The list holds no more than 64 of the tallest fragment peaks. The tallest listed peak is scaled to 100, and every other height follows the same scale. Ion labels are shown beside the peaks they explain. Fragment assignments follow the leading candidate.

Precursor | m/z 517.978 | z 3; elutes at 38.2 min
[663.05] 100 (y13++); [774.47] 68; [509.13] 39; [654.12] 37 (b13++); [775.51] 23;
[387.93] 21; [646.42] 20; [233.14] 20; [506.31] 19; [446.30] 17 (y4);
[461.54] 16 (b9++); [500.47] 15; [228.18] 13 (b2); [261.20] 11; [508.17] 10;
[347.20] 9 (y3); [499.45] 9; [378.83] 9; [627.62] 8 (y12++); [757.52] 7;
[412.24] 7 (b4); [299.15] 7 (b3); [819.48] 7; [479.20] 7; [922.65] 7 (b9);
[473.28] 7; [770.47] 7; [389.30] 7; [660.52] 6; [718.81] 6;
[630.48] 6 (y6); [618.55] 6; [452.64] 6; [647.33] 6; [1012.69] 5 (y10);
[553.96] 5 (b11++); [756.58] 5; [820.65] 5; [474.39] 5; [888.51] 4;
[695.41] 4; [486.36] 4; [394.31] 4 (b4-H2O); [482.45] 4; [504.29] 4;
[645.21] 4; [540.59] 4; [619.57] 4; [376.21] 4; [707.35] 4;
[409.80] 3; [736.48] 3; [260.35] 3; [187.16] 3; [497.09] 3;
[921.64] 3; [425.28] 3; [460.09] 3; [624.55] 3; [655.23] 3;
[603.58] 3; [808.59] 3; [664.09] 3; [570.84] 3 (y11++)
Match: VQAIKPSPTLAVTAR, 99%
PTMs: none; Elemental formula: C69H122N20O20; Intensity explained: 36%; Backbone bonds with an ion: 8 of 14; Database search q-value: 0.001; Order taken from the database: V1-Q2, P6-T9, L10-A11, A14-R15

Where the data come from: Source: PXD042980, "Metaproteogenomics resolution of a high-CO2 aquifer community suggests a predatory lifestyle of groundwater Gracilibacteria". Metaproteogenomics of a high-CO2 cold-water geyser groundwater community enriched in Gracilibacteria, sampled over a 12-day time series. Groundwater was sequentially filtered onto 0.2-µm and 0.1-µm filters; metaproteomes were measured for a time series of 0.2-µm filters, pooled size fractions and a bulk 0.1-µm filter to infer Gracilibacteria lifestyle from expressed proteins. Experimental condition: organism: groundwater microbial community; material: filtered groundwater biomass; setting: high-CO2 cold-water geyser groundwater; extract: SDS protein extract, in-gel tryptic digest. Digestion protease: trypsin. Instrument: LTQ Orbitrap Elite, CID. Expect fragment mass errors of up to 0.5 m/z.